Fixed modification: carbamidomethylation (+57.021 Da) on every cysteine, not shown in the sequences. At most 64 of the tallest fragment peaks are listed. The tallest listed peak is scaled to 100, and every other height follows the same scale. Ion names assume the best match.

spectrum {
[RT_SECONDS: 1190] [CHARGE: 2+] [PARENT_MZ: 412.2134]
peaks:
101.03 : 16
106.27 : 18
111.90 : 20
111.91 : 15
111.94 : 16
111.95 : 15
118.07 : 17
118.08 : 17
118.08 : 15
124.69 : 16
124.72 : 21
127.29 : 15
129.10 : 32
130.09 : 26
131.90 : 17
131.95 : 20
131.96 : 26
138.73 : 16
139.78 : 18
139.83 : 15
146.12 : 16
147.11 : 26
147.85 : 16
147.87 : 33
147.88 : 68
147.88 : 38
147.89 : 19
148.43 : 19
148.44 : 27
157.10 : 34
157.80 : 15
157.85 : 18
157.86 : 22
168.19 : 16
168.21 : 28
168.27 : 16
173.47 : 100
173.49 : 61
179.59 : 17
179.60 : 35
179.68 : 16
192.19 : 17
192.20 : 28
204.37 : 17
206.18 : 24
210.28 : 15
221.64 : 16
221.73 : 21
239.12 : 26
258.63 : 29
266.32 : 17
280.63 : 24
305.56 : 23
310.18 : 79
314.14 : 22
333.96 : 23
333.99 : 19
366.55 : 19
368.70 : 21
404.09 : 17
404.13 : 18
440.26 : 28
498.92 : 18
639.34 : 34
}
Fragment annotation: 147.11 -> y1 +K, 310.18 -> y2 +Y, 639.34 -> y5 +SEI, 368.70 -> y6(2+) +P, 129.10 -> y1-H2O, 130.09 -> y1-NH3, 157.10 -> a2
Candidate: SPSEIYK, 0.90
Chemical formula: C37H58N8O13; Monoisotopic mass: 822.4123 Da; Error: -0.1 ppm; Explained intensity: 16%; Cleavages seen: 4 of 6; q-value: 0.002

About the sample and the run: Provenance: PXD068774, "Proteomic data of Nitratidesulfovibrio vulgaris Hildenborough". Taxonomy: Nitratidesulfovibrio vulgaris str. Hildenborough. Experimental condition: strain: Hildenborough DSM 644; material: whole cell pellet; treatment: no sulfamethoxazole; dose: 0 µM; medium: hydrogen, acetate, sulfate; time: day 31, late stationary phase; extract: tryptic digest of crude extract. The proteins had been digested by trypsin. The fragmentation method was HCD, and the measurements were made on Orbitrap Fusion.